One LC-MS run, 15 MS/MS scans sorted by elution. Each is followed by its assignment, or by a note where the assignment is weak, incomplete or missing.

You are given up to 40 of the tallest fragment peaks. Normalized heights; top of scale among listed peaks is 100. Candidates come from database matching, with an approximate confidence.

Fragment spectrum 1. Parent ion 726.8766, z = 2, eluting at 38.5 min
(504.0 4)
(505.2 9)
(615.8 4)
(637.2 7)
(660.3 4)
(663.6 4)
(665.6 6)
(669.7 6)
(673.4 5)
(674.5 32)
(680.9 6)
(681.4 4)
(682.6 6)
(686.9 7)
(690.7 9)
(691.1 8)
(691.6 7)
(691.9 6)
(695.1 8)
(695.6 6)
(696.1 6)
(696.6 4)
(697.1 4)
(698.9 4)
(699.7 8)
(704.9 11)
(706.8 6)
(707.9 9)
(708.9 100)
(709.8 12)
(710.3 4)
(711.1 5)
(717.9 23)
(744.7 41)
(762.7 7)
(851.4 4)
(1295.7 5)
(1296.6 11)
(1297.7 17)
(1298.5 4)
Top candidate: [+304.2071]-TAATMAYYTR
Posterior probability: 60%
Alternatives: anything else (prob. 40%)
Peak assignments:
* 673.4 = y5
* 717.9 = precursor-H2O++
* 851.4 = b6

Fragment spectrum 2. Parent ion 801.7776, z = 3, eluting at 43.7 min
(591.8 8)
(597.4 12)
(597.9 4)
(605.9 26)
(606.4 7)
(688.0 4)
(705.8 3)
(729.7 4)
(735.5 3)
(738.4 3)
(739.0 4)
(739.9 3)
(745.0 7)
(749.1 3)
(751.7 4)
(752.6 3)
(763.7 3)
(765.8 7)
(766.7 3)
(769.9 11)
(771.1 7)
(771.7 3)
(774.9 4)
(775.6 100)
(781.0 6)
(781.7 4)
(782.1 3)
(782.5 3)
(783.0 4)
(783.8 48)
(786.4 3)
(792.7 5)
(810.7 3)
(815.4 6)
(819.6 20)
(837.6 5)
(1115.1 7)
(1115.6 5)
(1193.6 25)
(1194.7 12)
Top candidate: [+304.2071]-RRPAPAQEPPALPAAGSQER
Posterior probability: 60%
Alternatives: anything else (prob. 40%)
Peak assignments:
* 597.4 = y12++
* 605.9 = b8++
* 815.4 = y8
* 1115.1 = b19++
* 1193.6 = y12
* 1194.7 = y12 13C

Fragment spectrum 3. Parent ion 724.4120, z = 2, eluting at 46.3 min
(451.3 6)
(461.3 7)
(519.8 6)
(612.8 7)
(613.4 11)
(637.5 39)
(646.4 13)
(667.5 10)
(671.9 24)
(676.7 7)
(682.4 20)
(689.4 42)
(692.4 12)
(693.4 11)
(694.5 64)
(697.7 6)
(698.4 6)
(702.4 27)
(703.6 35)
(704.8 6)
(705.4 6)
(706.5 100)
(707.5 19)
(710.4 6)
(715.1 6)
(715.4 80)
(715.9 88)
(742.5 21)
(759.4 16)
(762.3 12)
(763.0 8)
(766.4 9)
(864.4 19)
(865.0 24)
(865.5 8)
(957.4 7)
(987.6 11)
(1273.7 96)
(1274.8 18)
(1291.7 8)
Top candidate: [+304.2071]-RVEITGPTDR
Posterior probability: 90%
Alternatives: none in contention
Calculated monoisotopic mass: 1446.8115 Da
Order taken from the database: V2-E3, T5-D9
Peak assignments:
* 461.3 = b1
* 637.5 = b9++
* 646.4 = y6
* 689.4 = b3
* 715.4 = precursor-H2O++
* 759.4 = y7
* 987.6 = y9
* 1273.7 = b9
* 1274.8 = b9 13C

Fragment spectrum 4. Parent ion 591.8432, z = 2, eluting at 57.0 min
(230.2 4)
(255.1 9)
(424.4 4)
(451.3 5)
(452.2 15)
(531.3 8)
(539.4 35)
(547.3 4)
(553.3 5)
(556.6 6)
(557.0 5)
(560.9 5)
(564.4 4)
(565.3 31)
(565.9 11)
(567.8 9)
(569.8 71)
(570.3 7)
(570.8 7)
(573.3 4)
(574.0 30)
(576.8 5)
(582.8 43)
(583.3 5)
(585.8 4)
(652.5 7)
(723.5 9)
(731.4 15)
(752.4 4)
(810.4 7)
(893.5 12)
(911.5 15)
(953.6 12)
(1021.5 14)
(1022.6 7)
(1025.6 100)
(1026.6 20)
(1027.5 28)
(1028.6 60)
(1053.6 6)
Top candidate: [+304.2071]-FTVASTPR
Posterior probability: 99%
Alternatives: none in contention
Calculated monoisotopic mass: 1181.6729 Da
From protein: Single-stranded DNA-binding protein (KY5_2580, A0A291Q7S6)
Position in protein: 32-39
Order taken from the database: P7-R8
Peak assignments:
* 255.1 = y2-NH3
* 424.4 = a1
* 452.2 = b1
* 531.3 = y5
* 553.3 = b2
* 582.8 = precursor-H2O++
* 652.5 = b3
* 723.5 = b4
* 731.4 = y7
* 810.4 = b5
* 893.5 = b6-H2O
* 911.5 = b6

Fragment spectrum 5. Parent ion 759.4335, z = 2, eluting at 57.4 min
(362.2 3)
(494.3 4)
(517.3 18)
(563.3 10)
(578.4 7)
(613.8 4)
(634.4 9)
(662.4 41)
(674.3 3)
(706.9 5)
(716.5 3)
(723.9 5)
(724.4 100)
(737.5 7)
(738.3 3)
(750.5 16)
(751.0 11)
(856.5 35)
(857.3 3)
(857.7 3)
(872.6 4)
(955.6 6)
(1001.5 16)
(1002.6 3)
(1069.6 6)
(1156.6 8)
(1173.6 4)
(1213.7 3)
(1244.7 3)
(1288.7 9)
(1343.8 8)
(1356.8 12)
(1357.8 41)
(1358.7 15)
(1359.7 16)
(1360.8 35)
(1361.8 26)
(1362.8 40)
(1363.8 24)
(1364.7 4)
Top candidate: [+304.2071]-GSNVPLEATAVR
Posterior probability: 99%
Alternatives: none in contention
Calculated monoisotopic mass: 1516.8534 Da
From protein: TerD domain-containing protein (KY5_2439, A0A291Q7K2)
Position in protein: 8-19
Order taken from the database: P5-L6, A8-T9
Peak assignments:
* 362.2 = b1
* 517.3 = y5
* 563.3 = b3
* 634.4 = a4
* 662.4 = b4
* 750.5 = precursor-H2O++
* 856.5 = y8
* 872.6 = b6
* 955.6 = y9
* 1001.5 = b7
* 1002.6 = b7 13C
* 1069.6 = y10
* 1156.6 = y11 or b9-NH3
* 1173.6 = b9
* 1244.7 = b10
* 1343.8 = b11

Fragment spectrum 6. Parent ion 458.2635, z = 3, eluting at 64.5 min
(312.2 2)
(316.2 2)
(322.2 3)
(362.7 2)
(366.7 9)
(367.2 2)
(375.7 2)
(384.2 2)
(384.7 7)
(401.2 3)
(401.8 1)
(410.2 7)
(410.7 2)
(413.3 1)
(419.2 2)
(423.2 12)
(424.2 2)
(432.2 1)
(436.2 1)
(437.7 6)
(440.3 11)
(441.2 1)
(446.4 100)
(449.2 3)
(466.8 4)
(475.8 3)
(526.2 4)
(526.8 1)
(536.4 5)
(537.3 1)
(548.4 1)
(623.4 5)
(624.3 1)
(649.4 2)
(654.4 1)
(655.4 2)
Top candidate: [+304.2071]-VGSTTSLTFR
Posterior probability: 90%
Alternatives: none in contention
Calculated monoisotopic mass: 1371.7683 Da
From protein: Ring canal kelch-like protein (KY5_0169, A0A291Q108)
Position in protein: 198-207
Order taken from the database: V1-T5, F9-R10
Peak assignments:
* 322.2 = y2
* 366.7 = b5-H2O++
* 410.2 = b6-H2O++
* 423.2 = y3
* 424.2 = y3 13C
* 466.8 = b7-H2O++
* 475.8 = b7++
* 536.4 = y4
* 537.3 = y4 13C
* 623.4 = y5
* 624.3 = y5 13C

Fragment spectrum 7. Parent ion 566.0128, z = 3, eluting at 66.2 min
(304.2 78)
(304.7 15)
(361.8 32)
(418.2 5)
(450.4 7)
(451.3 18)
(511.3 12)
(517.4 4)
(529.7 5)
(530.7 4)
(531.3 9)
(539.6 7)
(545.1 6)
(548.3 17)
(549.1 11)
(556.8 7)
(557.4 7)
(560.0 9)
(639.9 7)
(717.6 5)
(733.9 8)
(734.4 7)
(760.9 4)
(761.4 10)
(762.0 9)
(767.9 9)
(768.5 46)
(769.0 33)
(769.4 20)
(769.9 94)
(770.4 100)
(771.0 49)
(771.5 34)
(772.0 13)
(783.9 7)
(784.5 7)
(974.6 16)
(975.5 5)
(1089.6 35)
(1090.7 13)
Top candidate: [+304.2071]-LVSLAADDK[+304.2071]R
Posterior probability: 99%
Alternatives: none in contention
Calculated monoisotopic mass: 1695.0176 Da
From protein: L-O-lysylphosphatidylglycerol synthase (KY5_2160, A0A291Q6K3)
Position in protein: 194-203
Order taken from the database: S3-L4, A5-D7
Peak assignments:
* 304.2 = y2++
* 361.8 = y3++
* 418.2 = b1
* 517.4 = b2
* 560.0 = precursor-H2O+++
* 639.9 = y9++
* 717.6 = b4
* 761.4 = b9++
* 974.6 = b7
* 975.5 = b7 13C
* 1089.6 = b8
* 1090.7 = b8 13C

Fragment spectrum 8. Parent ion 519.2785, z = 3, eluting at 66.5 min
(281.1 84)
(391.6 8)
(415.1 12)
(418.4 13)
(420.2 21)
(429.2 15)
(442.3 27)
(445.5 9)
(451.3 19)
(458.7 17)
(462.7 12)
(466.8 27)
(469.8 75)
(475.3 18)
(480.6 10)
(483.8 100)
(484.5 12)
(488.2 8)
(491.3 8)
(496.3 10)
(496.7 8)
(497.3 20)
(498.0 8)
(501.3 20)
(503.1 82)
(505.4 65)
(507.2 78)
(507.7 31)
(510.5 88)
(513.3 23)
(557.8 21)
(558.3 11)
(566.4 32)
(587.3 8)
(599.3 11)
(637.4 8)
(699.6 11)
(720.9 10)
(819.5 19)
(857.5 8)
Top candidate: [+304.2071]-SGYSTGWAPGLR
Posterior probability: 90%
Alternatives: none in contention
Calculated monoisotopic mass: 1554.8115 Da
From protein: Sulfotransferase (KY5_0676, A0A291Q2K0)
Position in protein: 151-162
Order taken from the database: S1-W7, P9-R12
Peak assignments:
* 429.2 = y8++ or b6++
* 442.3 = y4
* 496.3 = y5-NH3
* 513.3 = y5
* 557.8 = b8++
* 699.6 = y6 or b4
* 857.5 = y8 or b6

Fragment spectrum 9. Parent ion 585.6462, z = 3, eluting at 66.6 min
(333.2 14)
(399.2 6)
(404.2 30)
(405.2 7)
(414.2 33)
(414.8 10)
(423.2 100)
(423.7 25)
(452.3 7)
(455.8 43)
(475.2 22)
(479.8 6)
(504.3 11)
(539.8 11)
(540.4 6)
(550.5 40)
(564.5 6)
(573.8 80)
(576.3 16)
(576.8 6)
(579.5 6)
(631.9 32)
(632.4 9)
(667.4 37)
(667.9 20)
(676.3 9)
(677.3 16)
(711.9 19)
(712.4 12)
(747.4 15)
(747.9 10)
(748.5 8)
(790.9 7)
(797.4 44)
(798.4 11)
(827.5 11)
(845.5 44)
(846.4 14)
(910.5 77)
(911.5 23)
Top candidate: [+304.2071]-FETDLPATTAAASR
Posterior probability: 99%
Alternatives: none in contention
Calculated monoisotopic mass: 1753.9171 Da
From protein: Aminopeptidase N (KY5_1979c, A0A291Q691)
Position in protein: 497-510
Order taken from the database: E2-D4
Peak assignments:
* 333.2 = y3
* 399.2 = b4++
* 404.2 = y4
* 405.2 = y4 13C
* 423.2 = y9++
* 452.3 = b1
* 475.2 = y5
* 479.8 = y10++
* 504.3 = b6++
* 539.8 = b7++
* 576.3 = y6
* 631.9 = b9-H2O++
* 667.4 = b10-H2O++
* 676.3 = b10++
* 677.3 = y7
* 711.9 = b11++
* 747.4 = b12++
* 790.9 = b13++
* 797.4 = b4
* 798.4 = b4 13C
* 827.5 = y9-H2O
* 845.5 = y9
* 846.4 = y9 13C
* 910.5 = b5
* 911.5 = b5 13C

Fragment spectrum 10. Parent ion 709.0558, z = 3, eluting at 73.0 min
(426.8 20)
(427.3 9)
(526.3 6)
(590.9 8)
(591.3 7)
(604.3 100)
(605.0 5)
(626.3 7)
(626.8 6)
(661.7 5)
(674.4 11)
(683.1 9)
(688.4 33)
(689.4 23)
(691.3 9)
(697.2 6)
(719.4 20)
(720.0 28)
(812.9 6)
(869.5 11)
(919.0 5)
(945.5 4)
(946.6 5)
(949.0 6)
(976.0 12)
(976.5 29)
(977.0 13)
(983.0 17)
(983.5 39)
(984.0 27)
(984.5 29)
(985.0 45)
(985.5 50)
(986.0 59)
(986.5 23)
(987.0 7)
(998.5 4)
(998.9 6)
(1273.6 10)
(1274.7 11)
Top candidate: [+304.2071]-K[+304.2071]DAQEAADWLVDR
Posterior probability: 90%
Alternatives: none in contention
Calculated monoisotopic mass: 2124.1461 Da
From protein: Uncharacterized protein (KY5_6465, A0A291QJ52)
Position in protein: 104-116
Order taken from the database: K1-D2, A3-Q4, W9-D12
Peak assignments:
* 426.8 = b2++
* 526.3 = b4++
* 590.9 = b5++
* 626.3 = b6++
* 661.7 = b7++
* 688.4 = y5
* 719.4 = b8++
* 945.5 = y8
* 976.5 = b12++
* 1273.6 = y11

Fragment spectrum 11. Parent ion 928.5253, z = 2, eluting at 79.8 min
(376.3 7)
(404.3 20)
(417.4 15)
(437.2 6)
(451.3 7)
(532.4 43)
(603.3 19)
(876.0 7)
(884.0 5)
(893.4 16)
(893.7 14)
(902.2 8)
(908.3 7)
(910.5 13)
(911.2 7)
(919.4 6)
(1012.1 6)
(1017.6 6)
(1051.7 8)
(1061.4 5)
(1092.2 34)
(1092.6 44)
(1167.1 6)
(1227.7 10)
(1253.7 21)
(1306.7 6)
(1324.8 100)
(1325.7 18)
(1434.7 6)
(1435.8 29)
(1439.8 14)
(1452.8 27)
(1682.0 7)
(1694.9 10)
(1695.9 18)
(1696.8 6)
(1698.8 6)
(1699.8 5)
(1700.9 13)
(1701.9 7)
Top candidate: [+304.2071]-VQPPLVISDADLER
Posterior probability: 99%
Alternatives: none in contention
Calculated monoisotopic mass: 1855.0376 Da
From protein: Acetylornithine aminotransferase (KY5_0298c, A0A291Q1E7)
Position in protein: 383-396
Order taken from the database: P4-L5, V6-I7, S8-D9, A10-D11, L12-E13
Peak assignments:
* 376.3 = a1
* 404.3 = b1
* 417.4 = y3
* 532.4 = b2 or y4
* 603.3 = y5
* 910.5 = a6
* 919.4 = precursor-H2O++
* 1017.6 = y9
* 1051.7 = b7
* 1227.7 = y11
* 1253.7 = b9
* 1324.8 = y12
* 1325.7 = y12 13C
* 1434.7 = y13-H2O
* 1435.8 = y13-NH3
* 1439.8 = b11
* 1452.8 = y13
* 1682.0 = b13

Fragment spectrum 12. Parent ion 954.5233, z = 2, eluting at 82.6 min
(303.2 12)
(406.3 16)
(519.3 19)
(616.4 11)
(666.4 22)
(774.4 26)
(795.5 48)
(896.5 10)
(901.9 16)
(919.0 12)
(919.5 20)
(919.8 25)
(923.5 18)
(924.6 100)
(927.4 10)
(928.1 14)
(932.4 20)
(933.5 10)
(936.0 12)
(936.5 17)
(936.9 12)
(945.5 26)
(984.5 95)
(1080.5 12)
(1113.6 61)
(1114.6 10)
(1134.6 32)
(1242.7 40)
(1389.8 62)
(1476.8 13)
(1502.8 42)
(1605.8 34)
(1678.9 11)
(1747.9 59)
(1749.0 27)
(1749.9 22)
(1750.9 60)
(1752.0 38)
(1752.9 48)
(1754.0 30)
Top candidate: [+304.2071]-TLFEEPIGTAIEQR
Posterior probability: 99%
Alternatives: none in contention
Calculated monoisotopic mass: 1907.0325 Da
From protein: Beta-carotene ketolase (KY5_7666, A0A291QMH0)
Position in protein: 168-181
Order taken from the database: P6-I7, G8-T9, A10-I11, Q13-R14
Peak assignments:
* 303.2 = y2
* 406.3 = b1
* 519.3 = b2
* 616.4 = y5
* 666.4 = b3
* 774.4 = y7
* 795.5 = b4
* 896.5 = a5
* 924.6 = b5
* 945.5 = precursor-H2O++
* 984.5 = y9
* 1113.6 = y10
* 1114.6 = y10 13C
* 1134.6 = b7
* 1242.7 = y11
* 1389.8 = y12
* 1476.8 = b11
* 1502.8 = y13
* 1605.8 = b12

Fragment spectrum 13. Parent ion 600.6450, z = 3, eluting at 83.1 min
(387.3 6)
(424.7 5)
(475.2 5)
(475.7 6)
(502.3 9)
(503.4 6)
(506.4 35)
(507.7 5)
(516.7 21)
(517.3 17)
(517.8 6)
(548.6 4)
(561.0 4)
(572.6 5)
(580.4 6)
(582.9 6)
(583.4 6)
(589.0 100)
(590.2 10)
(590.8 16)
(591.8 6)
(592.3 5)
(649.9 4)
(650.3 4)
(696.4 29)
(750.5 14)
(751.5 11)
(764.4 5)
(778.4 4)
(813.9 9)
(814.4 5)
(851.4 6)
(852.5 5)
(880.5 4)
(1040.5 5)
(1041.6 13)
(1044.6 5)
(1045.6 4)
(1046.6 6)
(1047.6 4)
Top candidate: [+304.2071]-MPDEATTFTDLVR
Posterior probability: 90%
Alternatives: none in contention
Calculated monoisotopic mass: 1798.9096 Da
From protein: Glutamate--tRNA ligase (gltX, A0A291QH24)
Position in protein: 161-173
Order taken from the database: M1-T6, F8-T9, L11-V12
Peak assignments:
* 387.3 = y3
* 502.3 = y4
* 516.7 = b7-H2O++
* 649.9 = b9++
* 750.5 = y6
* 813.9 = b12++
* 851.4 = y7

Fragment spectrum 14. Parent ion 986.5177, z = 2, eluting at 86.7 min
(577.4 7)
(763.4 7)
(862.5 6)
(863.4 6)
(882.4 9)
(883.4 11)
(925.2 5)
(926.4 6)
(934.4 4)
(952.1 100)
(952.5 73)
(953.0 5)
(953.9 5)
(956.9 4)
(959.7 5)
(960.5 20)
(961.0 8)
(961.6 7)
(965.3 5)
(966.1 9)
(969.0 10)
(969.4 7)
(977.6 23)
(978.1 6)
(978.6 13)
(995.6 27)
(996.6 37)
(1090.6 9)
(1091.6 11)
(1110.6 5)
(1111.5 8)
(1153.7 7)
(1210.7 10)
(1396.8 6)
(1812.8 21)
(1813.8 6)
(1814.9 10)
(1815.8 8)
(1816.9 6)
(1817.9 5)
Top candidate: [+304.2071]-GSQWVDLPTYAFQR
Posterior probability: 90%
Alternatives: none in contention
Calculated monoisotopic mass: 1971.0175 Da
From protein: Malonyl CoA-acyl carrier protein transacylase (KY5_7335, A0A291QLL4)
Position in protein: 2403-2416
Order taken from the database: G1-Q3, P8-R14
Peak assignments:
* 577.4 = b3
* 763.4 = b4
* 862.5 = b5
* 882.4 = y7
* 959.7 = b6-H2O
* 960.5 = b6-NH3
* 995.6 = y8
* 1090.6 = b7
* 1110.6 = y9

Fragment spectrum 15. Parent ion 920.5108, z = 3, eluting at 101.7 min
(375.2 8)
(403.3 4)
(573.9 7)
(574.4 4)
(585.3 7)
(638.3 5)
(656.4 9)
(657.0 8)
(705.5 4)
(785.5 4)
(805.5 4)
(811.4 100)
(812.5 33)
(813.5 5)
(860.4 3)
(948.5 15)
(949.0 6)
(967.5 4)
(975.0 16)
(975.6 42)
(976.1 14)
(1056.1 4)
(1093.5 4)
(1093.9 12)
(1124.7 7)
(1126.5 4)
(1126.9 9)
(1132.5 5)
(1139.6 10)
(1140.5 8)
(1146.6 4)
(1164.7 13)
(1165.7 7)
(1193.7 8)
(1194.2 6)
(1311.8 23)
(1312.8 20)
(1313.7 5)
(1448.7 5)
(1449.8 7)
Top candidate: [+304.2071]-STVLTASSLFPLVGDGVPEPIAER
Posterior probability: 90%
Alternatives: none in contention
Calculated monoisotopic mass: 2758.5078 Da
From protein: Mannosylglycerate hydrolase MGH1-like glycoside hydrolase domain-containing protein (KY5_0712, A0A291Q1W1)
Position in protein: 290-313
Order taken from the database: S1-L4, T5-L9, P11-V13, G14-D15, G16-V17, P18-E19, P20-I21, A22-R24
Peak assignments:
* 375.2 = y3
* 574.4 = b3-H2O
* 585.3 = y5
* 656.4 = b10++
* 705.5 = b4
* 811.4 = y7
* 812.5 = y7 13C
* 967.5 = y9
* 975.0 = b17++
* 1139.6 = y11
* 1140.5 = y11 13C
* 1146.6 = b9-H2O
* 1164.7 = b9
* 1165.7 = b9 13C
* 1311.8 = b10
* 1312.8 = b10 13C
* 1448.7 = y14

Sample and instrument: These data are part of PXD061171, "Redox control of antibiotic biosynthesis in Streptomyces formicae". The sample is from Streptomyces formicae. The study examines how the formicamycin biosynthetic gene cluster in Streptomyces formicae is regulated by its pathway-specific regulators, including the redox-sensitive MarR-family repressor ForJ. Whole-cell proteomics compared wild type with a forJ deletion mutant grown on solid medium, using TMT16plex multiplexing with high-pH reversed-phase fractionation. The sample: material: whole-cell biomass; medium: SFM agar; time: 5 days growth. The protease used was trypsin. Spectra were recorded on Orbitrap Eclipse using CID fragmentation. Fragment masses are of low resolution, good to about 0.5 m/z.